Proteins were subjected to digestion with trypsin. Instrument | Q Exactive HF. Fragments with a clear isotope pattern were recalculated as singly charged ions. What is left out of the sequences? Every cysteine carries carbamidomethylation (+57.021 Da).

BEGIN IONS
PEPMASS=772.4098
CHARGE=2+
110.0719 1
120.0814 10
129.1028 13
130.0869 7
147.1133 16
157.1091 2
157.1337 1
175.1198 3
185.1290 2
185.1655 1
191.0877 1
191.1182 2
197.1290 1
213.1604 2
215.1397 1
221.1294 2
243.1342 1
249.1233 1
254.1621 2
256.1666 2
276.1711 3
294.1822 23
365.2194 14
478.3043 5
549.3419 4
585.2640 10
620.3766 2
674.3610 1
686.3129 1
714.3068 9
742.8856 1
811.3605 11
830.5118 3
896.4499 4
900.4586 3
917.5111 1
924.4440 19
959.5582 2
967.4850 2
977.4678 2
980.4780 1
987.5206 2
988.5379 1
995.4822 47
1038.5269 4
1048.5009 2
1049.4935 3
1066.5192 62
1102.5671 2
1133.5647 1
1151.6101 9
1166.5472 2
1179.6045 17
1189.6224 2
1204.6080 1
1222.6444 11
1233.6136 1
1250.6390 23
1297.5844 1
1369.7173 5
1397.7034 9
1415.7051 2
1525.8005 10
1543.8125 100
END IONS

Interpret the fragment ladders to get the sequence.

The precursor appears at m/z 772.4098 with charge 2+; its neutral mass is 1542.805 Da.

y-ion ladder, read starting at the C-terminus, from H2O plus a proton (19.018):
y1 147.1133: +128.0955 = K
y2 294.1822: +147.0689 = F
y3 365.2194: +71.0372 = A
y4 478.3043: +113.0849 = L/I
y5 549.3419: +71.0376 = A
y6 620.3766: +71.0347 = A
y8 830.5118: +210.1352 = perhaps L/I + P (order unknown)
y9 959.5582: +129.0464 = E
Interval from the last y ion to the full peptide (MH+): 584.25 = a gap (residues unknown)

b ladder from the N-terminus, baseline proton = 1.007:
b2 254.1621: +253.1548 = perhaps P + R (order unknown)
b(n) 585.2640: +331.1019 = a gap (residues unknown)
b(n) 714.3068: +129.0428 = E
b(n) 811.3605: +97.0537 = P
b(n) 924.4440: +113.0835 = L/I
b(n) 995.4822: +71.0382 = A
b(n) 1066.5192: +71.0370 = A
b(n) 1179.6045: +113.0853 = L/I
b(n) 1250.6390: +71.0345 = A
b(n) 1397.7034: +147.0644 = F
The gap from the last b ion to the whole peptide (MH+, less water) is 128.10, which corresponds to K

From these steps alone: <gap 253.1548><gap 331.1019>EPLAALAFK. L stands for leucine or isoleucine, which have the same mass.

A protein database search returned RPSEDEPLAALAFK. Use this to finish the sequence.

253.1548: RP, 253.154 by calculation
331.1019: SED, 331.102 by calculation
Total: 1542.804 Da calculated, 1542.805 Da from the precursor.

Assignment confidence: 99%
What each peak is: {"imm. F": 120.0814, "y1-H2O": 129.1028, "y1-NH3": 130.0869, "y1": 147.1133, "internal LA-CO": 157.1337, "internal LA": 185.1290, "b2": 254.1621, "internal LAA": 256.1666, "y2-H2O": 276.1711, "y2": 294.1822, "y3": 365.2194, "y4": 478.3043, "y5": 549.3419, "b5": 585.2640, "y6": 620.3766, "a6": 686.3129, "b6": 714.3068, "b7": 811.3605, "y8": 830.5118, "a8": 896.4499, "b8": 924.4440, "y9": 959.5582, "a9": 967.4850, "b9-H2O": 977.4678, "b9": 995.4822, "a10": 1038.5269, "b10-H2O": 1048.5009, "b10-NH3": 1049.4935, "b10": 1066.5192, "a11": 1151.6101, "b11": 1179.6045, "a12": 1222.6444, "b12-NH3": 1233.6136, "b12": 1250.6390, "a13": 1369.7173, "b13": 1397.7034, "precursor": 1543.8125}